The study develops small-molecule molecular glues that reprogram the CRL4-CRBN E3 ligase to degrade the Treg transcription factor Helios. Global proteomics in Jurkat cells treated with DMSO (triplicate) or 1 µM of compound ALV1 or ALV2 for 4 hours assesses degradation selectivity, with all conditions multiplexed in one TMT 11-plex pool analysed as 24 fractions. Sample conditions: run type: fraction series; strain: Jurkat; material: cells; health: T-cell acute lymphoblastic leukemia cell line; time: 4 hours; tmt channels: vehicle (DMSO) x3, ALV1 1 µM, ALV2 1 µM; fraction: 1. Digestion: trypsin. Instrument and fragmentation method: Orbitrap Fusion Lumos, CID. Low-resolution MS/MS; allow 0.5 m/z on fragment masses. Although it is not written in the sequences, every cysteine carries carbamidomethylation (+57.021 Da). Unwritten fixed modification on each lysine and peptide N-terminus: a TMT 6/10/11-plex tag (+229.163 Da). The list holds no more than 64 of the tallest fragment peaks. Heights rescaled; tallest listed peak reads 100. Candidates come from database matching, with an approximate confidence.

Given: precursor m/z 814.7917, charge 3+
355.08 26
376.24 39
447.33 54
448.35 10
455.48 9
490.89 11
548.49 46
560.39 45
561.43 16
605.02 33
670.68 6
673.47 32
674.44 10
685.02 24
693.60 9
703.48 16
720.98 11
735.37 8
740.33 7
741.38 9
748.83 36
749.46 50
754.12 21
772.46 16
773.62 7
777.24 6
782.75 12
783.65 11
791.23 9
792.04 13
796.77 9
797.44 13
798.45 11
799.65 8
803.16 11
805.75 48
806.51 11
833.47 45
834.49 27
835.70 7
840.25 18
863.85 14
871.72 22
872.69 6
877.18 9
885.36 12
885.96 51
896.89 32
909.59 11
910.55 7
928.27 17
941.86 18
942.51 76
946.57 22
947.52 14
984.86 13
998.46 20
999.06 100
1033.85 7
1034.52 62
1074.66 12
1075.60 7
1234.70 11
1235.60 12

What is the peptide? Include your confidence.
#1 QLTSIHADLCQLCLLAK, high

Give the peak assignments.
376.24	y1
447.33	y2
448.35	y2 M+1
455.48	b6++
490.89	b7++
548.49	b8++
560.39	y3
561.43	y3 M+1
605.02	b9++
673.47	y4
685.02	b10++
748.83	b11++
772.46	b5
773.62	b5 M+1
805.75	b12++
833.47	y5
834.49	y5 M+1
885.36	b13++
909.59	b6
910.55	b6 M+1
941.86	b14++
946.57	y6
947.52	y6 M+1
998.46	b15++
1034.52	b16++
1074.66	y7
1075.60	y7 M+1
1234.70	y8